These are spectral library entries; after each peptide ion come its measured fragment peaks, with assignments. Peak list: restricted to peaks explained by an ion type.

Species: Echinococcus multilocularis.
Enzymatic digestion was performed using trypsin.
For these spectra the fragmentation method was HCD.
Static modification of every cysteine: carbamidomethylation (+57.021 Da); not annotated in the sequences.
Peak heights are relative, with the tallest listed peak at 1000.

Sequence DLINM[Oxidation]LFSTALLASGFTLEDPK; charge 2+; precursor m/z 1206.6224
  201.123   138 <a2>
  226.155   167 <y2-H2O>
  228.133   94 <IN internal>
  229.118   201 <b2>
  233.130   49 <M[Oxidation]L-CO internal>
  244.165   1000 <y2>
  261.126   59 <M[Oxidation]L internal>
  262.085   534 <NM[Oxidation] internal>
  342.201   76 <b3>
  359.191   116 <y3>
  375.169   436 <INM[Oxidation] internal>
  393.176   49 <SGFT internal>
  456.239   95 <b4>
  459.208   85 <TLED internal>
  522.237   134 <NM[Oxidation]LF internal>
  586.252   160 <b5-NH3>
  601.320   114 <y5>
  603.278   311 <b5>
  652.360   89 <b6-CH4SO>
  672.356   59 <y13-H2O++>
  688.364   57 <a6>
  699.339   92 <b6-NH3>
  702.367   154 <y6>
  716.363   83 <b6>
  799.430   64 <b7-CH4SO>
  849.430   87 <y7>
  863.429   62 <b7>
  906.453   177 <y8>
  993.486   264 <y9>
  1064.524   357 <y10>
  1104.537   50 <b10-H2O>
  1177.610   240 <y11>
  1290.695   149 <y12>
  1361.721   88 <y13>
  1462.758   54 <y14>
  1549.810   123 <y15>
Posterior probability: 0.99

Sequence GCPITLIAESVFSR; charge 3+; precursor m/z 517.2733
  120.081   706 <imm F>
  133.043   65 <imm C(cam)>
  157.134   96 <IA-CO internal>
  158.093   113 <y1-NH3>
  173.092   170 <AE-CO internal>
  175.119   516 <y1>
  183.149   867 <PI-CO internal>
  185.129   87 <IA internal>
  187.145   145 <IT-CO internal>
  190.064   219 <a2>
  201.087   159 <AE internal>
  211.144   398 <PI internal>
  215.139   216 <IT internal>
  218.060   477 <b2>
  245.124   147 <y2-NH3>
  262.151   235 <y2>
  294.181   481 <PIT-H2O internal>
  312.191   477 <PIT internal>
  392.193   186 <y3-NH3>
  409.220   749 <y3>
  425.275   301 <PITL internal>
  508.289   261 <y4>
  511.233   113 <b5-H2O>
  529.246   79 <b5>
  538.362   130 <PITLI internal>
  595.320   920 <y5>
  624.318   113 <b6-H2O>
  642.323   151 <b6>
  706.351   149 <y6-H2O>
  724.362   583 <y6>
  795.400   1000 <y7>
  908.482   329 <y8>
  1021.569   116 <y9>
  1122.615   345 <y10>
Posterior probability: 0.99